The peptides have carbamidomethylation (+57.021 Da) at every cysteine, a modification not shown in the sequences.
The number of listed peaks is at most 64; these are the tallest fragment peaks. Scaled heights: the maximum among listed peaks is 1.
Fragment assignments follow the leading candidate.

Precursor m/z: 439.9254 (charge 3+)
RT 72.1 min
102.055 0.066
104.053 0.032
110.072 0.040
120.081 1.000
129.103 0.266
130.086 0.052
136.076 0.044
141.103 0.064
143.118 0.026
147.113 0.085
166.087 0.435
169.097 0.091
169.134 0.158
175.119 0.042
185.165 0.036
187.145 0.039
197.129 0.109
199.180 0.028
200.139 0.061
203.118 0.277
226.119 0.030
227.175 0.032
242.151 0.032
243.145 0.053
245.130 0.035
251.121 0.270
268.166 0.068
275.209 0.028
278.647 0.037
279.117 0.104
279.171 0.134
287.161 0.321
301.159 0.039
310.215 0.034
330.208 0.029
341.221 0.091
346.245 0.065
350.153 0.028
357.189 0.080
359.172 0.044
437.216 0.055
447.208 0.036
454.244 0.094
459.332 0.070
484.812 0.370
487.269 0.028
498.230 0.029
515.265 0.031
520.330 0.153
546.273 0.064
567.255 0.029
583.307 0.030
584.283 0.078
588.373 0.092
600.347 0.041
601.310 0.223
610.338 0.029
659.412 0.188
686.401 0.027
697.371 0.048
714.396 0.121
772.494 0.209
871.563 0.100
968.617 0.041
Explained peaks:
147.113 → y1 +K
275.209 → y2 +K
346.245 → y3 +A
459.332 → y4 +I
588.373 → y5 +E
659.412 → y6 +A
330.208 → y6^2+
772.494 → y7 +L
871.563 → y8 +V
968.617 → y9 +P
484.812 → y9^2+
520.330 → y10^2+ +A
279.117 → b2 +FM
350.153 → b3 +A
447.208 → b4 +P
546.273 → b5 +V
129.103 → y1-H2O
130.086 → y1-NH3
251.121 → a2
141.103 → internal AP-CO
169.097 → internal AP
169.134 → internal PV-CO
197.129 → internal PV
200.139 → internal AK
268.166 → internal APV
310.215 → internal PVL
102.055 → immonium E
104.053 → immonium M
120.081 → immonium F
Possible identities:
* FMAPVLAEIAKK (0.99)
Mods: none
Monoisotopic mass: 1316.7526 Da
Explained intensity: 59%
Cleavages seen: 10 of 11
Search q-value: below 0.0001

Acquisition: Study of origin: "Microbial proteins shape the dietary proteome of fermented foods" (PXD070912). Experimental condition: material: tempeh; extract: SDS lysate, S-Trap tryptic peptides. The proteins were cleaved with trypsin. Data were collected with HCD fragmentation on Orbitrap Exploris 480.